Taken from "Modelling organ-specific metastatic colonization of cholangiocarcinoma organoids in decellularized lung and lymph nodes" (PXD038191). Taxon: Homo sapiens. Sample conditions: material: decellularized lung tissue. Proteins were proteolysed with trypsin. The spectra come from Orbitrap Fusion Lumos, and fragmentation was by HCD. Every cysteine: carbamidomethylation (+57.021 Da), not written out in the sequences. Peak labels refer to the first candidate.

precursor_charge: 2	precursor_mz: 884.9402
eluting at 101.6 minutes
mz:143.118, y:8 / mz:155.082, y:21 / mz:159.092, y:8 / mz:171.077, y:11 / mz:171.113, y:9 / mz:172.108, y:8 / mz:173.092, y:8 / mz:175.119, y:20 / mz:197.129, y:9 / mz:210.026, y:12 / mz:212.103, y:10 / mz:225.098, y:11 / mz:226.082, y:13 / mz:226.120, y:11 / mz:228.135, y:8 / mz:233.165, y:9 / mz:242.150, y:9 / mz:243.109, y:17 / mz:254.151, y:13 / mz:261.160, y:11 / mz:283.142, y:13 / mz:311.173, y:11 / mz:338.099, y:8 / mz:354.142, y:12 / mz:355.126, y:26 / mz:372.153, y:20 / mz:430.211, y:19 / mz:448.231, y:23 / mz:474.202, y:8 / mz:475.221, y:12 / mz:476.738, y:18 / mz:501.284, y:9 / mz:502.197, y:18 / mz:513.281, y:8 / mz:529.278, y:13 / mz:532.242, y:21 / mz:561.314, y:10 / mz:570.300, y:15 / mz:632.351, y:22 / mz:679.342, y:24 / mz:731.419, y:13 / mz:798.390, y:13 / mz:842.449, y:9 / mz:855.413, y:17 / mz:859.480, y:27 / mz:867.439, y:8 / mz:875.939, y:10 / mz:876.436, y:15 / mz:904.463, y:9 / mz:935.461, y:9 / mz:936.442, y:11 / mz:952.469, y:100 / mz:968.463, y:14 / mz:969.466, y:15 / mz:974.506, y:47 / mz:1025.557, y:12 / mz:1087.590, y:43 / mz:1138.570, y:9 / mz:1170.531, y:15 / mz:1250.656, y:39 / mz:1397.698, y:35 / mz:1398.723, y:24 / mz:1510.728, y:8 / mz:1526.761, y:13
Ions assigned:
ion	m/z
y1+ +R	175.119
y3+ +SW	448.231
y4+ +L	561.314
y5+ +A	632.351
y6+ +V	731.419
y7+ +Q	859.480
y8+ +D	974.506
y9+ +L	1087.590
y10+ +Y	1250.656
y12+ +EF	1526.761
b2+ +QN	243.109
b3+ +E	372.153
y7-NH3+	842.449
b2-H2O+	225.098
b2-NH3+	226.082
b3-H2O+	354.142
b3-NH3+	355.126
b4-NH3+	502.197
p-H2O++	875.939
internal-VA-CO	143.118
internal-VA	171.113
internal-QV	228.135
immonium W	159.092
p-H2O++ M+1	876.436
Top candidate: QNEFYLDQVALSWR (prob. 0.99)
Monoisotopic mass: 1767.8580 Da | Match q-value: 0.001 | Protein: Collagen alpha-2(VI) chain (COL6A2, P12110) | Protein positions: 82-95 | Observed mass: 1767.866 Da